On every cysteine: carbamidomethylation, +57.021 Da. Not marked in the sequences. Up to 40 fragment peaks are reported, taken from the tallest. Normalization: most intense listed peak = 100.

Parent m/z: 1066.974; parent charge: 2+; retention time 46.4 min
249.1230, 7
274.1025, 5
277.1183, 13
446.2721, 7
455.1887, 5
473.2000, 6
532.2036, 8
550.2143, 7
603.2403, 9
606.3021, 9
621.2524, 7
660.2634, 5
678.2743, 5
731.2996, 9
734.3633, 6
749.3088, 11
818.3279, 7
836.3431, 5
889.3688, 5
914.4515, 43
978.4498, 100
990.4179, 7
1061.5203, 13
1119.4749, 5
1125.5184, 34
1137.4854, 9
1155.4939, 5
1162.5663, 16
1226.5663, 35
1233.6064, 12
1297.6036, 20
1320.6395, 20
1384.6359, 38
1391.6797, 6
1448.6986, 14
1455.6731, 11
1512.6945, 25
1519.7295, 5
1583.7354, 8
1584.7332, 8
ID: FETGDAGASATFPM(ox)QCSALR
Conf.: 95%
Modifications: oxidation on M14
Elemental formula: C89H137N25O32S2
Matched intensity: 97%
Cleavages seen: 12 of 19
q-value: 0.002
Neutral mass: 2131.933 Da
Specificity: one end was not made by the enzyme
What each peak is:
  446.2721 y4+
  606.3021 y5+
  734.3633 y6+
  978.4498 y8+
  1125.5184 y9+
  1226.5663 y10+
  1297.6036 y11+
  1384.6359 y12+
  1455.6731 y13+
  1512.6945 y14+
  1583.7354 y15+
  277.1183 b2+
  550.2143 b5+
  621.2524 b6+
  678.2743 b7+
  749.3088 b8+
  836.3431 b9+
  1155.4939 b12+
  914.4515 y8-CH4SO+
  1061.5203 y9-CH4SO+
  1162.5663 y10-CH4SO+
  1233.6064 y11-CH4SO+
  1320.6395 y12-CH4SO+
  1391.6797 y13-CH4SO+
  1448.6986 y14-CH4SO+
  1519.7295 y15-CH4SO+
  532.2036 b5-H2O+
  603.2403 b6-H2O+
  660.2634 b7-H2O+
  731.2996 b8-H2O+
  818.3279 b9-H2O+
  889.3688 b10-H2O+
  990.4179 b11-H2O+
  1137.4854 b12-H2O+
  249.1230 a2+
  274.1025 internal TGD
  1584.7332 y15+ isotope

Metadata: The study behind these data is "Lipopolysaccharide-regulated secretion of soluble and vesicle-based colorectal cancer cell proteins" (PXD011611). The sample is from Homo sapiens. Recorded for this sample: health: colorectal cancer. The protease used was trypsin. Spectra from Q Exactive, fragmentation method HCD.